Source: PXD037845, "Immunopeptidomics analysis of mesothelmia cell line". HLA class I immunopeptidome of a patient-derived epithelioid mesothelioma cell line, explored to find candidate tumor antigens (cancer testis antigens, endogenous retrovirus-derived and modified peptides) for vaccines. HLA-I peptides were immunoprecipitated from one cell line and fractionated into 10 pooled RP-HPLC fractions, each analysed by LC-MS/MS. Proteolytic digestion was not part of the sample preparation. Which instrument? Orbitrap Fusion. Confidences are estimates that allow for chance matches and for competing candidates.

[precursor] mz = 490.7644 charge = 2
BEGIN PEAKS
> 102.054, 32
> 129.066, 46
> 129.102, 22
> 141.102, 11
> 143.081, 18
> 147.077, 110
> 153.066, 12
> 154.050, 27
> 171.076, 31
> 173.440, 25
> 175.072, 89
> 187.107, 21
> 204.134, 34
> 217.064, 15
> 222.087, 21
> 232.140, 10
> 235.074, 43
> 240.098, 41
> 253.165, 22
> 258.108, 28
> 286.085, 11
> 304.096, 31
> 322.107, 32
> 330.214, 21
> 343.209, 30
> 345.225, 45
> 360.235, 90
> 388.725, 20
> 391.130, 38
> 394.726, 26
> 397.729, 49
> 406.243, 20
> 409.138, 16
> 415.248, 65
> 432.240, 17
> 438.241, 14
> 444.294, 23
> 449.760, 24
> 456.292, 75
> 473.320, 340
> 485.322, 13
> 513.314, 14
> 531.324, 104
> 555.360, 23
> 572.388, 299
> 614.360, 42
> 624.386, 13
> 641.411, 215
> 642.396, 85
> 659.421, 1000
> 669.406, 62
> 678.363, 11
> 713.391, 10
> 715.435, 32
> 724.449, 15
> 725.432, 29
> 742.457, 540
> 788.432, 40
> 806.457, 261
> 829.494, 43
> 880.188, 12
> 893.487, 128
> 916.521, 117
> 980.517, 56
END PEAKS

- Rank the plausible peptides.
  SSM[Oxidation]SVLRGK
Certainty: 99%

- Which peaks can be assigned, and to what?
  129.10 = y1-H2O | 147.08 = a2 | 175.07 = b2 | 187.11 = y2-NH3 | 204.13 = y2 | 217.06 = internal-SM[Oxidation]-H2O | 235.07 = internal-SM[Oxidation] | 258.11 = b3-CH4SO | 304.10 = b3-H2O | 322.11 = b3 | 330.21 = y6++ | 343.21 = y3-NH3 | 360.24 = y3 | 391.13 = b4-H2O | 394.73 = y7-H2O++ | 409.14 = b4 | 438.24 = y8-H2O++ | 456.29 = y4-NH3 | 473.32 = y4 | 555.36 = y5-NH3 | 572.39 = y5 | 641.41 = y6-H2O | 642.40 = y6-NH3 | 659.42 = y6 | 713.39 = b7-CH4SO | 742.46 = y7-CH4SO | 806.46 = y7 | 829.49 = y8-CH4SO | 893.49 = y8 | 980.52 = precursor

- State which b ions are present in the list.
  b2, b3 and b4.

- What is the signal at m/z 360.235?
  At m/z 360.235 the ion is y3, which denotes the last 3 residues (RGK), charge 1+.

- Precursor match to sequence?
  With a calculated m/z of 490.7633, the error comes to +2.2 ppm.

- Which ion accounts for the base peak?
  Assignment for m/z 659.421: y6, i.e. the last 6 residues (SVLRGK), charge 1+.